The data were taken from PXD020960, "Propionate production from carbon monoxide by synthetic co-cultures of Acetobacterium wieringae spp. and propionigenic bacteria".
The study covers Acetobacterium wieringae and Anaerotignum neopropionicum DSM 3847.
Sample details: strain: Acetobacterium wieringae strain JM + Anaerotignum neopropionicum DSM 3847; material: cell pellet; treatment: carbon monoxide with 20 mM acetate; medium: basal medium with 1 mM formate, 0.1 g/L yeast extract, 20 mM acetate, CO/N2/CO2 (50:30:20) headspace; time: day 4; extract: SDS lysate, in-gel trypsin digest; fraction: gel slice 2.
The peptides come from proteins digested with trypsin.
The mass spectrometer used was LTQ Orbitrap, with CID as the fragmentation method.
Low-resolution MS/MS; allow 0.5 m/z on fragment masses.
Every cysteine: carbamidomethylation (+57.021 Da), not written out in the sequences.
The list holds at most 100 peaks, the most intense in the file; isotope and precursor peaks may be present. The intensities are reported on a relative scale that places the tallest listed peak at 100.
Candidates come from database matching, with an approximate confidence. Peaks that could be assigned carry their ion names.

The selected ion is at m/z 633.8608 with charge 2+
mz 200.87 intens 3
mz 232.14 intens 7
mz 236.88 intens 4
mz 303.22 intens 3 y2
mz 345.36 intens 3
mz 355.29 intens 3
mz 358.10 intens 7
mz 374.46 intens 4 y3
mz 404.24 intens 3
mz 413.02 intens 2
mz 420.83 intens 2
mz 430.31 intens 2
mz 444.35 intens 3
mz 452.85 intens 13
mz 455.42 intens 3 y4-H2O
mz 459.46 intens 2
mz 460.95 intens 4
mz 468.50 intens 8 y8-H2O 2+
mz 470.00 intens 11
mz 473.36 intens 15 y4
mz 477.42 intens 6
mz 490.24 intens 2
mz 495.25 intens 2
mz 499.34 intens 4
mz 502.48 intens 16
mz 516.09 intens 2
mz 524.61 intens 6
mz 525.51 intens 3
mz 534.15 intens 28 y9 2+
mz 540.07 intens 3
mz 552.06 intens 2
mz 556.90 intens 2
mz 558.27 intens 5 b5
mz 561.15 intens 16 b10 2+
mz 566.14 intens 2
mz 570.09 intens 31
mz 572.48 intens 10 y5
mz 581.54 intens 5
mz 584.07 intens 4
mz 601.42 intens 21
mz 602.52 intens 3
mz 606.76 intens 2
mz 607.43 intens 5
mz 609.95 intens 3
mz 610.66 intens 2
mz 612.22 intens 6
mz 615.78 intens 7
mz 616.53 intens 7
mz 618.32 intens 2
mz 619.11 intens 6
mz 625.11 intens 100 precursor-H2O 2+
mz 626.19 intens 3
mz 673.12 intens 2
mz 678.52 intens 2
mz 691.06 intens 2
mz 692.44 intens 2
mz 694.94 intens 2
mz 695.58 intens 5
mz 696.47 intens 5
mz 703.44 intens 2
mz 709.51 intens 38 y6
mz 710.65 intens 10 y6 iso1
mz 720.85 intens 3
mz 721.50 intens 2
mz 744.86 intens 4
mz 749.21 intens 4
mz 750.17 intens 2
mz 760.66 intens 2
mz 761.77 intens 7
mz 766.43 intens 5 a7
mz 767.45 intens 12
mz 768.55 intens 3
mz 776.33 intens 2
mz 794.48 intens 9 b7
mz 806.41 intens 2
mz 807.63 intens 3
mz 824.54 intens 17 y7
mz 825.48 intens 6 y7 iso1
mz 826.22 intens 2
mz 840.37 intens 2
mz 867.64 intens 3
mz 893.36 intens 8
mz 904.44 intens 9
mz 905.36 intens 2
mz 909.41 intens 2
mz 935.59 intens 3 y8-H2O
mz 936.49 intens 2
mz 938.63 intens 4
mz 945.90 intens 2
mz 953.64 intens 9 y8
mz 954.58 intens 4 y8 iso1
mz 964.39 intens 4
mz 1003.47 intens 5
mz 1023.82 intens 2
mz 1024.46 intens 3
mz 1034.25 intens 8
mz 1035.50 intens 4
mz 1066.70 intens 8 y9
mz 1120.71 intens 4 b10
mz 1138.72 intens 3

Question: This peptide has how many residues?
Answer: 11 residues.

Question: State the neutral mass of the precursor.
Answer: First m/z − 1.00728, then × 2: 1265.707 Da.

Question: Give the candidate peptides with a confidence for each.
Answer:
#1 SIIEDHVVARK - firm, 99%

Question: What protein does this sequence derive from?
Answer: NADH-quinone oxidoreductase subunit NuoF (FXB42_01830, A0A5D0WX77, Acetobacterium wieringae), residues 73 to 83.